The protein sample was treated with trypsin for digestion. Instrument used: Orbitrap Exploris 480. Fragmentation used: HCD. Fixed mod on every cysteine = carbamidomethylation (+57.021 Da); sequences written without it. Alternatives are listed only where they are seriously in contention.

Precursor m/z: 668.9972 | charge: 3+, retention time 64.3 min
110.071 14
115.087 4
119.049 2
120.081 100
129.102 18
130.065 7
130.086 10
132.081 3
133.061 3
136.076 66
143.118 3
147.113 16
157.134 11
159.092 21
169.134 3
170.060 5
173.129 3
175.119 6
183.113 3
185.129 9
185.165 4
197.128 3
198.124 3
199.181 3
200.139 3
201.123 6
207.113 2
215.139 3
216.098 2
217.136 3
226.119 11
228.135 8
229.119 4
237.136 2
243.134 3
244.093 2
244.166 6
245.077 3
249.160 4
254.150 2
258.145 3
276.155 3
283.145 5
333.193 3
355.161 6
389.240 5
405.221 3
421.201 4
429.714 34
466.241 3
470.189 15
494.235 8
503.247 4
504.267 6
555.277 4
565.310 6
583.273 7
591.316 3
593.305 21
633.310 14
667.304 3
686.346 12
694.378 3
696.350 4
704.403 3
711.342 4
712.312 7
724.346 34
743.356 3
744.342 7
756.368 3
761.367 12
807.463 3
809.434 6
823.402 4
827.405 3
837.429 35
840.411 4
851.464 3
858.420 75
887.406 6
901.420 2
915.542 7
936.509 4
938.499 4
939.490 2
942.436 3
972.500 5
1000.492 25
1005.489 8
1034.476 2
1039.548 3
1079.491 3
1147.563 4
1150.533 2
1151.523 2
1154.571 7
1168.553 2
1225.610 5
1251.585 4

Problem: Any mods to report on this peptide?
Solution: No, there is none to report.

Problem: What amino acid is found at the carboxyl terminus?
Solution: Lysine (K)

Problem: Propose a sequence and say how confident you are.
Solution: GGIEHVMIYFPQEDLEK
Confidence: 0.99

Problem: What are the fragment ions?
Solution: 110.071 imm. H, 120.081 imm. F, 129.102 y1-H2O, 130.086 y1-NH3, 136.076 imm. Y, 147.113 y1, 198.124 int(PQ-CO), 200.139 a3, 201.123 int(DL-CO), 215.139 int(IE-CO), 226.119 int(PQ), 228.135 b3, 229.119 int(DL), 237.136 int(HV), 243.134 int(IE), 245.077 int(ED), 258.145 y2-H2O, 276.155 y2, 355.161 int(PQE), 389.240 y3, 421.201 y7-NH3 2+, 429.714 y7 2+, 466.241 a5, 470.189 int(PQED), 494.235 b5, 503.247 y8 2+, 504.267 y4, 565.310 a6, 583.273 int(PQEDL), 593.305 b6, 633.310 y5, 696.350 a7, 712.312 int(PQEDLE), 724.346 b7, 743.356 y6-H2O, 744.342 y6-NH3, 761.367 y6, 809.434 a8, 837.429 b8, 840.411 y7-H2O, 858.420 y7, 972.500 a9, 1000.492 b9, 1005.489 y8, 1147.563 b10, 1150.533 y9-H2O, 1151.523 y9-NH3, 1168.553 y9

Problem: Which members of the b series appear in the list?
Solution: b3, b5, b6, b7, b8, b9 and b10.